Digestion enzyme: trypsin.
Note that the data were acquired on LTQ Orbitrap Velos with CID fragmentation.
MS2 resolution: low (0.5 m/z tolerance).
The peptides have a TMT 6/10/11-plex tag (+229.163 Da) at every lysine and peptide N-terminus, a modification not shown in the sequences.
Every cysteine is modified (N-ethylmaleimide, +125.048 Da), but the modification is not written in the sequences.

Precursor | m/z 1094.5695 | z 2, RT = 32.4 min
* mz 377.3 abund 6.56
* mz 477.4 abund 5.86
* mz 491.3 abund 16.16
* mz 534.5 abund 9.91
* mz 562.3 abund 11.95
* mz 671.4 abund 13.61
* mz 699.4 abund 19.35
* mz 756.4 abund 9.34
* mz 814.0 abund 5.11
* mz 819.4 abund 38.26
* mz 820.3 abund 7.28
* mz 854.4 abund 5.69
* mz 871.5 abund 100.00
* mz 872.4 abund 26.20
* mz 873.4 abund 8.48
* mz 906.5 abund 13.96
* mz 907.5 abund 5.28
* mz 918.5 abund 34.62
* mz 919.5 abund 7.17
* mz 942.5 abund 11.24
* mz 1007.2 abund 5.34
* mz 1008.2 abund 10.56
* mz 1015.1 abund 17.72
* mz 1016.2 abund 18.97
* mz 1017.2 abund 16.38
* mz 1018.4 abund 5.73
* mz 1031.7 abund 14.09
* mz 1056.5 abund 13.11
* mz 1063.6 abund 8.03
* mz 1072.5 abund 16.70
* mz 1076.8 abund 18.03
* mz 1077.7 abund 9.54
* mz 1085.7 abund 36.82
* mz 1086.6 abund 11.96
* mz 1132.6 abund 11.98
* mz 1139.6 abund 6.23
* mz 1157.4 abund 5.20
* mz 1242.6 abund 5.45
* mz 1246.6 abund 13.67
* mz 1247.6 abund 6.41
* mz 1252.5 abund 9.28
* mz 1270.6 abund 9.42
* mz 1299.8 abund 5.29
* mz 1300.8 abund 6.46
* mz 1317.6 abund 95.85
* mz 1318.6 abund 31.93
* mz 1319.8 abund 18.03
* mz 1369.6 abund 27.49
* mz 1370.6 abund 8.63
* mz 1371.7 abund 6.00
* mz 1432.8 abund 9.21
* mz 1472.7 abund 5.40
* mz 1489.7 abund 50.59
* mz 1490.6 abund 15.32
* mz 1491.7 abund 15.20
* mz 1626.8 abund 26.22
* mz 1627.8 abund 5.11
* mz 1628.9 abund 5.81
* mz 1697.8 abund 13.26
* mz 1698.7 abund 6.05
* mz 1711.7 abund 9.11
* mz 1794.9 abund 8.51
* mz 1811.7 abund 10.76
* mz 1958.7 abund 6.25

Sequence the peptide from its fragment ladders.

With m/z 1094.5695 and charge 2+, the precursor has a neutral mass of 2187.124 Da.

y ions in order from the C-terminus, measured from water plus a proton (19.018):
y2 477.4: +458.4 = tentatively K(+229.16) + T, order unknown
y4 819.4: +342.0 = tentatively C(+125.05) + N, or R + W, order unknown
y5 918.5: +99.1 = V
y6 1031.7: +113.2 = L/I
y7 1132.6: +100.9 = T
y8 1246.6: +114.0 = N
y9 1317.6: +71.0 = A
y10 1432.8: +115.2 = D
y11 1489.7: +56.9 = G
y12 1626.8: +137.1 = H
y13 1697.8: +71.0 = A
y14 1811.7: +113.9 = N
Remaining mass between the last y ion and MH+: 376.4 = F with the terminal +229.16

b ions, from the N-terminus, starting at a proton (1.007):
b1 377.3: +376.3 = F with the terminal +229.16
b2 491.3: +114.0 = N
b3 562.3: +71.0 = A
b4 699.4: +137.1 = H
b5 756.4: +57.0 = G
b6 871.5: +115.1 = D
b7 942.5: +71.0 = A
b8 1056.5: +114.0 = N
b9 1157.4: +100.9 = T
b10 1270.6: +113.2 = L/I
b11 1369.6: +99.0 = V
b13 1711.7: +342.1 = tentatively C(+125.05) + N, or R + W, order unknown
Last b -> MH+ - H2O (whole peptide): 458.4 = tentatively K(+229.16) + T, order unknown

Together the steps give FNAHGDANTLV{342.1}{458.4}, with each open stretch written as its mass. Each L may be isoleucine.

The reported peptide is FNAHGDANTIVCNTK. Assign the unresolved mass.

C(nem)N weighs 342.100, for the gap of 342.1.
TK(tmt) weighs 458.306, for the gap of 458.4.
The whole peptide comes to 2187.115 Da, against 2187.124 measured.

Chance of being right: 99%
Labelled peaks: y2 +TK 477.4; y4 +CN 819.4; y5 +V 918.5; y6 +I 1031.7; y7 +T 1132.6; y8 +N 1246.6; y9 +A 1317.6; y10 +D 1432.8; y11 +G 1489.7; y12 +H 1626.8; y12^2 814.0; y13 +A 1697.8; y14 +N 1811.7; y14^2 906.5; b1 +F 377.3; b2 +N 491.3; b3 +A 562.3; b4 +H 699.4; b5 +G 756.4; b6 +D 871.5; b7 +A 942.5; b8 +N 1056.5; b9 +T 1157.4; b10 +I 1270.6; b11 +V 1369.6; b13 +CN 1711.7; y9-H2O 1299.8; y9-NH3 1300.8; y11-NH3 1472.7; b6-NH3 854.4; b9-H2O 1139.6; b10-H2O 1252.5; a3 534.5; a4 671.4; a10 1242.6; b14-H2O or y14-NH3 1794.9; precursor-H2O^2 1085.7; y4 M+1 820.3; b6 M+1 872.4; y5 M+1 919.5; y8 M+1 1247.6; y9 M+1 1318.6; b11 M+1 1370.6; y11 M+1 1490.6; y12 M+1 1627.8; y13 M+1 1698.7